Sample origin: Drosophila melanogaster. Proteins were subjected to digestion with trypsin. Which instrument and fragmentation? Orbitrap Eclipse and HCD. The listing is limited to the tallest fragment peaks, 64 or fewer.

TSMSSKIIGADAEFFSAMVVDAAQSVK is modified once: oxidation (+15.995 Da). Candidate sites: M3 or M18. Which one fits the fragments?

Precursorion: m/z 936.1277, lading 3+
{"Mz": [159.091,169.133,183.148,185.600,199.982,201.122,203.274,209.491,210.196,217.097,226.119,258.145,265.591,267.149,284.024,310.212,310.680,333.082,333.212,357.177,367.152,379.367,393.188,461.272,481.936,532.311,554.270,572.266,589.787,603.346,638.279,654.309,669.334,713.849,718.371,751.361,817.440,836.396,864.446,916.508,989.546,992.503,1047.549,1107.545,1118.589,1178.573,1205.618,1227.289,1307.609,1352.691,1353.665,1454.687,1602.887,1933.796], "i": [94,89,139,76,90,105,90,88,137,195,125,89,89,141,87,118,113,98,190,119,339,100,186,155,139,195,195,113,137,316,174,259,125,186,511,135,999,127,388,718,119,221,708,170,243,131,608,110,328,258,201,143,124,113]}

Site: M3. Peptide: TSM[+15.9949]SSKIIGADAEFFSAMVVDAAQSVK. Looking at b8 at 864.446, y10 at 1047.549 and y12 at 1205.618, the match is with M3, not with M18.

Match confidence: high
Peaks accounted for: y3 333.212, y4 461.272, y5 532.311, y6 603.346, y7 718.371, y8 817.440, y9 916.508, y10 1047.549, y11 1118.589, y12 1205.618, y13 1352.691, b6 638.279, b7 751.361, b8 864.446, b10 992.503, b11 1107.545, b11^2+ 554.270, b12 1178.573, b12^2+ 589.787, b13 1307.609, b13^2+ 654.309, b14 1454.687, y5-NH3^2+ 258.145, IGAD internal 357.177